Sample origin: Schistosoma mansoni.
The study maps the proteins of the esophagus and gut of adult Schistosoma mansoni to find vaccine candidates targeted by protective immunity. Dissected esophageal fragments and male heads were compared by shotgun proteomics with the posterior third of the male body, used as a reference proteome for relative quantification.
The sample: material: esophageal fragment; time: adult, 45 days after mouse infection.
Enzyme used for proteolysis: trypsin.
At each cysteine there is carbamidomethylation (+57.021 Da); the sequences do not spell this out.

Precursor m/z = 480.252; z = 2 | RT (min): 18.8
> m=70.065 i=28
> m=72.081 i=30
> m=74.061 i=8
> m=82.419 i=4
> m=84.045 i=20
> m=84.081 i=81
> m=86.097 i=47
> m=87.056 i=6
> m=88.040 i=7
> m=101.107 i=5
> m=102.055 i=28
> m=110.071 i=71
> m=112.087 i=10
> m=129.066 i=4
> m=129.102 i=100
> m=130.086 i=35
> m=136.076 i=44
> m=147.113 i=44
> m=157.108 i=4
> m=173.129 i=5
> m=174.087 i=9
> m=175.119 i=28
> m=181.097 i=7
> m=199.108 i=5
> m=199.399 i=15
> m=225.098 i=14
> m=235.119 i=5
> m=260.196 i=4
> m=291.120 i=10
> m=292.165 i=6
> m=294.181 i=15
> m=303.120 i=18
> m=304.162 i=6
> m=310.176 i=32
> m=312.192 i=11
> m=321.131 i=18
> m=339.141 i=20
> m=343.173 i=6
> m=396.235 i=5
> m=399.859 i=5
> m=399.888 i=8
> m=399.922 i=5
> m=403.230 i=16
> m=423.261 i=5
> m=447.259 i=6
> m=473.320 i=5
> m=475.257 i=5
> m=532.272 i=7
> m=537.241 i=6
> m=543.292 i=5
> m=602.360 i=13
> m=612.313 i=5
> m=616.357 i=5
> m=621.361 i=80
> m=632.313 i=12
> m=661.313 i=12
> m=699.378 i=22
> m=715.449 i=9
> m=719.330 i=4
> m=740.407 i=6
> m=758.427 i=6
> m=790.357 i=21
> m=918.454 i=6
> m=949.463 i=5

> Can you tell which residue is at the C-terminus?
Lysine, K.

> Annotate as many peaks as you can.
y1 +K 147.113
y2 +Y 310.176
y3 +I 423.261
y5 +PT 621.361
y6 +H 758.427
b3 +NSH 339.141
b5 +PT 537.241
y1-H2O 129.102
y1-NH3 130.086
y2-H2O 292.165
y6-H2O 740.407
b3-H2O 321.131
b6-H2O 632.313
a1 87.056
a2 174.087
int PT-H2O 181.097
int PT 199.108
int SH 225.098
int HP 235.119
int PTI-H2O 294.181
int PTI 312.192
int PTIY 475.257
imm(P) 70.065
imm(T) 74.061
imm(K-NH3) 84.081
imm(L/I) 86.097
imm(K) 101.107
imm(H) 110.071
imm(Y) 136.076

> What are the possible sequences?
NSHPTIYK 99%

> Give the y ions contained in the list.
y1, y2, y3, y5 and y6.